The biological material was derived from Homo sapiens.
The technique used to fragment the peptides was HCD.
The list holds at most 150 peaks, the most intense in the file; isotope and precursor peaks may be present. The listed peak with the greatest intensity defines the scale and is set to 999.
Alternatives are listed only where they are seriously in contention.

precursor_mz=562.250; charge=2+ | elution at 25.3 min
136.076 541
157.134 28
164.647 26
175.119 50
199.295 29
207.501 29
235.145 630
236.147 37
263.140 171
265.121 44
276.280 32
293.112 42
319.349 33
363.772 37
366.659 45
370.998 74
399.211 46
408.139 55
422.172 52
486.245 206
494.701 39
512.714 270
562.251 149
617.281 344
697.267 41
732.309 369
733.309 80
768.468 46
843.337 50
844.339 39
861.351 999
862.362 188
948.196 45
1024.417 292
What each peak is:
y1	175.119
y3	399.211
y4	486.245
y5	617.281
y6	732.309
y6++	366.659
y7	861.351
y8	1024.417
y8++	512.714
b2	263.140
y7-H2O	843.337
y7-H2O++	422.172
a2	235.145
precursor++	562.251
internal YE-CO	265.121
internal YE	293.112
internal YED	408.139
Y immonium	136.076
a2 M+1	236.147
y6 M+1	733.309
y7-H2O M+1	844.339
Putative IDs:
1. VYEDMSHSR, probability 0.90
PTMs: none
Molecular formula: C46H70N14O17S
Theoretical neutral mass: 1122.4764 Da
Explained intensity: 87%
Backbone bonds with an ion: 7 of 8
Organism: Homo sapiens